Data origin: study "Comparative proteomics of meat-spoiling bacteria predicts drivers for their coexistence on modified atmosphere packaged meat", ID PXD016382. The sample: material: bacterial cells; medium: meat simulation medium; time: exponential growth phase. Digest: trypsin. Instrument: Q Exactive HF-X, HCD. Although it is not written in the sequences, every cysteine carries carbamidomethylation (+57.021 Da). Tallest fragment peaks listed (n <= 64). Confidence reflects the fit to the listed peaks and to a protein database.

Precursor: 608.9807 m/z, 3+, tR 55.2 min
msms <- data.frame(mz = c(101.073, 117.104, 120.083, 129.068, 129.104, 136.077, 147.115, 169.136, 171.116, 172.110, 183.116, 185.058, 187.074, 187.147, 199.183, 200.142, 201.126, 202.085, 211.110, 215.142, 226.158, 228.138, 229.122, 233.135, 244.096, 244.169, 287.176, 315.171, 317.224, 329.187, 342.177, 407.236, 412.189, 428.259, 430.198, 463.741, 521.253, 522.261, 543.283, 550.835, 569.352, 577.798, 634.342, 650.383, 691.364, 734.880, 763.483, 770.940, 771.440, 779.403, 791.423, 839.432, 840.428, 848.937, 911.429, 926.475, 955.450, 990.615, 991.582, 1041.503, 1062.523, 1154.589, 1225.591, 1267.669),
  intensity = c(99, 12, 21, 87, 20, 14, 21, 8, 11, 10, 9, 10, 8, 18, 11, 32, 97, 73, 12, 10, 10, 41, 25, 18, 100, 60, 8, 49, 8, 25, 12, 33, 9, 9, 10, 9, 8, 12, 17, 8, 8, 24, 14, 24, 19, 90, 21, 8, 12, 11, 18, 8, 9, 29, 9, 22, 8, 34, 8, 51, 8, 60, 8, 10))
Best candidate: GADISNILDFEKDYPK
Est. probability: 0.99
Formula: C82H125N19O28
Calculated mass: 1823.8941 Da
Mass error: +14.3 ppm
Bond coverage: 13 of 15
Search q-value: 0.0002
Protein match: ATP-dependent DNA helicase (pcrA, A0A2X0S2N2)
Order not fixed by the main ion series: G1-A2, E11-K12
Ion assignments:
- b3, 244.096
- a2, 101.073
- IS internal, 201.126
- y12^2, 734.880
- b2, 129.068
- SN internal, 202.085
- y9, 1154.589
- y2, 244.169
- y8, 1041.503
- ISN internal, 315.171
- NI internal, 228.138
- y3, 407.236
- NI-CO internal, 200.142
- y14^2, 848.937
- DI internal, 229.122
- y9^2, 577.798
- y7, 926.475
- y1, 147.115
- immonium F, 120.083
- y1-H2O, 129.104
- y11^2, 691.364
- y13^2, 791.423
- y10^2, 634.342
- immonium Y, 136.077
- y4, 522.261
- y6, 779.403
- DISN internal, 430.198
- y10, 1267.669
- y2-H2O, 226.158
- y14-NH3^2, 840.428
- ISNI internal, 428.259
- y7^2, 463.741
- IS-H2O internal, 183.116
- y8^2, 521.253
- AD internal, 187.074